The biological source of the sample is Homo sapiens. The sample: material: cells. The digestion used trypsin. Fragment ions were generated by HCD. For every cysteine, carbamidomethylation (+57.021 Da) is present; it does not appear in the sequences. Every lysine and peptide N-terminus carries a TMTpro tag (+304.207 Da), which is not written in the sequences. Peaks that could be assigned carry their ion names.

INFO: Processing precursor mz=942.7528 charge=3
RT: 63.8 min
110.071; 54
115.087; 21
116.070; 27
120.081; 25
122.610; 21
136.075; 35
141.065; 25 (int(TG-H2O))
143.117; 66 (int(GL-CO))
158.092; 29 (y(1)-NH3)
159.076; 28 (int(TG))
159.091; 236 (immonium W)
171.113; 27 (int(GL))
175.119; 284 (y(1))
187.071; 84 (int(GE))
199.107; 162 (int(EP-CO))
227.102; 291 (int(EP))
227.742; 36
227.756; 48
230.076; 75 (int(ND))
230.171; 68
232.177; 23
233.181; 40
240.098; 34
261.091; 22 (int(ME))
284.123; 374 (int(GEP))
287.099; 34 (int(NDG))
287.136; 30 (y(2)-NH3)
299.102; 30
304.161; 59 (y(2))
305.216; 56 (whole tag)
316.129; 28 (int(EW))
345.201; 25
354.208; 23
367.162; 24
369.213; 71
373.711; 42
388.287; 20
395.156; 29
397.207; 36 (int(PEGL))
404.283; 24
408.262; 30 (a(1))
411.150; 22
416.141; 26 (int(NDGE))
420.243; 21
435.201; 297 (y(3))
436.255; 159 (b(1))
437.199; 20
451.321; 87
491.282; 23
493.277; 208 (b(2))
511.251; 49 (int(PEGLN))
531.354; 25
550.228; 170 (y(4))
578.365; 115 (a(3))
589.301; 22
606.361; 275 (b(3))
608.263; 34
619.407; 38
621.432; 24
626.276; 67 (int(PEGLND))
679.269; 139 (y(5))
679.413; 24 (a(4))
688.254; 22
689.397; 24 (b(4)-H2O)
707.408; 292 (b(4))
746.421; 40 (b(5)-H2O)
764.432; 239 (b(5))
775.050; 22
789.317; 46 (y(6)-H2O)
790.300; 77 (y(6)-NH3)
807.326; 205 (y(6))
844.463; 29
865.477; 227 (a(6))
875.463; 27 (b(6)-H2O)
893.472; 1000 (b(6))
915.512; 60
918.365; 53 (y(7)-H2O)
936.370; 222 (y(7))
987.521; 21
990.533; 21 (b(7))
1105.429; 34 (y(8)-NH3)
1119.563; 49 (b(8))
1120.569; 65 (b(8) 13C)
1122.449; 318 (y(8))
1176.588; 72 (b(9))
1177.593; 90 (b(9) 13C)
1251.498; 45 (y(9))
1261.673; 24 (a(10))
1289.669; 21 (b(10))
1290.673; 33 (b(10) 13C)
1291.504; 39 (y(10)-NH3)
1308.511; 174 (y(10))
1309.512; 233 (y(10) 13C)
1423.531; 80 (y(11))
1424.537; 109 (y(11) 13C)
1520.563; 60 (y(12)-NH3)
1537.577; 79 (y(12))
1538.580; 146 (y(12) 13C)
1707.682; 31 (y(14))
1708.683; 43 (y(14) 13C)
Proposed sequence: MGLTGEPEGLNDGEWEQEDMER
Confidence: confident
Elemental formula: C111[13C]7H181N29[15N]2O45S2
Mass error: -2.8 ppm
Intensity explained: 87%
Bonds covered: 21 of 21
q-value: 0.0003
Order not fixed by the main ion series: none